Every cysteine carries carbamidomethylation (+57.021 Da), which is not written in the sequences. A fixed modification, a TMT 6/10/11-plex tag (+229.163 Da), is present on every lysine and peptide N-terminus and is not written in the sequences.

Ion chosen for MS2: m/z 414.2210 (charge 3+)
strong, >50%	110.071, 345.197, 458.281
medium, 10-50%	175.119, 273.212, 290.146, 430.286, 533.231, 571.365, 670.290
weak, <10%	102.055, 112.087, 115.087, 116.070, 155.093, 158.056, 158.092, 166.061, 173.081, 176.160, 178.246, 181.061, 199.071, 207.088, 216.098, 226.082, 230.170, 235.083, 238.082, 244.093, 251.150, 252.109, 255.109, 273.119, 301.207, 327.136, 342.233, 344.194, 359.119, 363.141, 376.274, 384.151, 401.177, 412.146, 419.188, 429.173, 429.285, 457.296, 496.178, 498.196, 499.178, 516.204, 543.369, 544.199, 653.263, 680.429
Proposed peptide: DLLHNEDR
Reliability: high
Mods: only the fixed ones | Error: +0.1 ppm | Explained intensity: 87% | Cleavages seen: 7 of 7 | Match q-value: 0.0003 | Protein match: Cleavage and polyadenylation specificity factor subunit 7 (CPSF7, Q8N684) | Location: 440-447 | Observed mass: 1239.641 Da
Peak assignments: Imm-E = 102.055, Imm-H = 110.071, Imm-R-17 = 112.087, y1-17 = 158.092, y1 = 175.119, int(NE-28) = 216.098, int(NE-18) = 226.082, whole tag = 230.170, int(NE) = 244.093, int(LH) = 251.150, int(HN) = 252.109, y2-17 = 273.119, y2 = 290.146, y5-17^2 = 327.136, b1 = 345.197, int(NED) = 359.119, y3-18 = 401.177, y3 = 419.188, a2 = 430.286, b2 = 458.281, int(HNED) = 496.178, y4-17 = 516.204, y4 = 533.231, a3 = 543.369, b3 = 571.365, y5-17 = 653.263, y5 = 670.290

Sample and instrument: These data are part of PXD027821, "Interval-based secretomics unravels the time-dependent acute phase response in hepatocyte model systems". The sample was obtained from Homo sapiens. Digested with trypsin. Analysis was carried out on Q Exactive.